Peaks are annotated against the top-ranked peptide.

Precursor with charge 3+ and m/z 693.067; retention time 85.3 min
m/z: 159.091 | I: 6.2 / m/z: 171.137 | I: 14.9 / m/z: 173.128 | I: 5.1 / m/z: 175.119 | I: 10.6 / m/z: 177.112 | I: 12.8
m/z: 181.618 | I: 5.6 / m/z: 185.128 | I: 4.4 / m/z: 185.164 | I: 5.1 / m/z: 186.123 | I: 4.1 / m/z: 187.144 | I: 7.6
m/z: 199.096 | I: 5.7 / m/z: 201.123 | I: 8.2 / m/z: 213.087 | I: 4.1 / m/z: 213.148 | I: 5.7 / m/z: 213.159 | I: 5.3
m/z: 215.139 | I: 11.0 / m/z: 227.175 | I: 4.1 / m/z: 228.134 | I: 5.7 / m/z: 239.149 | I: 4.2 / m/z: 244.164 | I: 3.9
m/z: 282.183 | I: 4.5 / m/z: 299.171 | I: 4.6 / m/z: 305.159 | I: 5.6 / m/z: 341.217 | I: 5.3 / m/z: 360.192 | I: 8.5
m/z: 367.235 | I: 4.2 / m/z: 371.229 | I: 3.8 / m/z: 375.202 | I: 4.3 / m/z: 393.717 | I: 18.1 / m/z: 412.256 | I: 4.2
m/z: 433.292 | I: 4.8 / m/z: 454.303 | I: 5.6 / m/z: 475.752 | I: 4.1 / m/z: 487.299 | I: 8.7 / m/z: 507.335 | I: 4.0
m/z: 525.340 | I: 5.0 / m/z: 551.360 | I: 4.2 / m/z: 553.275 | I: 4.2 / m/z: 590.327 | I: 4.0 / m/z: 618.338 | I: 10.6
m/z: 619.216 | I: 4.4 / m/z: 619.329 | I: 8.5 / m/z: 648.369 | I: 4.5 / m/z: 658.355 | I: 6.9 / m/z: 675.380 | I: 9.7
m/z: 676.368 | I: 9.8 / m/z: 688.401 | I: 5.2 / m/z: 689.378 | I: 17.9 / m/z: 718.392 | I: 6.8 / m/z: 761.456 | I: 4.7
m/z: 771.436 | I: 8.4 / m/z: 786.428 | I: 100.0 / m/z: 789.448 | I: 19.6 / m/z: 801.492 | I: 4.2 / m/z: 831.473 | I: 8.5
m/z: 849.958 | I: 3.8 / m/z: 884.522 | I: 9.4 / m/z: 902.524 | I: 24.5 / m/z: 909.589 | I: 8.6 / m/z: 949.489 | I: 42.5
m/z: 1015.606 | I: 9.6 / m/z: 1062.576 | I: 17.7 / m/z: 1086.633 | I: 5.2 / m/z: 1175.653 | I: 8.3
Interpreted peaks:
- 175.119: y1
- 185.128: internal IA
- 187.144: a2
- 215.139: b2
- 227.175: internal LL
- 228.134: internal GGL
- 299.171: internal IAGG
- 341.217: internal GGLL
- 360.192: b3-H2O
- 393.717: y7 2+
- 487.299: y4
- 618.338: y5
- 648.369: a7
- 658.355: b7-H2O
- 676.368: b7
- 689.378: y6
- 761.456: a8
- 771.436: b8-H2O
- 786.428: y7
- 789.448: b8
- 884.522: b9-H2O
- 902.524: b9
- 949.489: y8
- 1015.606: b10
- 1062.576: y9
- 1175.653: y10
Candidate sequences:
1) ITYIAGGLLLIYPAMALQR (99%)
Elemental formula: C98H161N23O24S; Explained intensity: 64%; Cleavages seen: 11 of 18; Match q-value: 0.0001; Taxon: Drosophila melanogaster; Residues whose order the peaks leave open: I1-T2, Y3-G7, A16-Q18

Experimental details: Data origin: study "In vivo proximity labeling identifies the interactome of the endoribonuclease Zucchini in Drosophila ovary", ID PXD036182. The biological source of the sample is Drosophila melanogaster. The sample: material: ovary; genotype: transgenic Zucchini-TurboID; treatment: bait: Zucchini-TurboID; extract: streptavidin-enriched biotinylated peptides. Proteins were cut into peptides with trypsin. The fragmentation method was HCD, and the measurements were made on Orbitrap Eclipse.